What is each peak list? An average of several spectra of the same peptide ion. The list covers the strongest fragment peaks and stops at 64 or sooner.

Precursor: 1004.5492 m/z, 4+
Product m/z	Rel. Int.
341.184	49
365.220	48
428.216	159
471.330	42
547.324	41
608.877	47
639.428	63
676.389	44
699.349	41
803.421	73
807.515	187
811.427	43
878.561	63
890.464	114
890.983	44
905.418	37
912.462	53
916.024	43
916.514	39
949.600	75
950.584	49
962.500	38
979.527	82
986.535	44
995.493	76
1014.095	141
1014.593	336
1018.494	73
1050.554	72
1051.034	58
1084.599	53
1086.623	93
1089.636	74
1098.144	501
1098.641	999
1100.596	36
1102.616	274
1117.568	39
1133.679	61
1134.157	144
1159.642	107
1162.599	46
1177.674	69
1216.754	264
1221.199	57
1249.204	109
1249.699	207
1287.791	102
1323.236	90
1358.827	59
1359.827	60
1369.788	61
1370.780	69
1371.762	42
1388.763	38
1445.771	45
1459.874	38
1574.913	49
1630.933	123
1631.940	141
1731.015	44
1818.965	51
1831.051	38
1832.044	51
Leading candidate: VKTN(+0.98)SSSSVLVGPLFGSSAPAPVTVGN(+0.98)TAAPAVAAPAPAPVKK
Conf.: 0.90
Monoisotopic mass: 4014.1677 Da
Share of listed intensity explained: 55%
Backbone bonds with an ion: 20 of 42
Source protein: Maltose operon periplasmic protein (malM, P03841)
Location: 209-251
Order not fixed by the main ion series: V1-L14, P20-A21, P22-V23, P31-V33, P36-A37, P38-A39, P40-K43
Peak labels:
341.18 → int TAAP
365.22 → int PAPV
471.33 → y(4)
608.88 → y(13)(2+)
639.43 → y(6)
807.52 → y(8)
878.56 → y(9)
916.51 → y(20)(2+)
949.60 → y(10)
986.54 → b(10)-H2O
1014.59 → y(22)(2+)
1089.64 → y(24)-H2O(2+)
1098.64 → y(24)(2+)
1134.16 → y(25)(2+)
1177.67 → y(26)(2+)
1216.75 → y(13)
1221.20 → y(27)(2+)
1249.70 → y(28)(2+)
1287.79 → y(14)
1323.24 → y(29)(2+)
1358.83 → y(15)
1359.83 → y(15) 13C
1370.78 → b(14)
1371.76 → b(14) 13C
1459.87 → y(16)
1574.91 → y(17)
1631.94 → y(18)
1731.02 → y(19)
1832.04 → y(20)

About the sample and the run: Sample: Escherichia coli. Spectra were acquired by HCD fragmentation.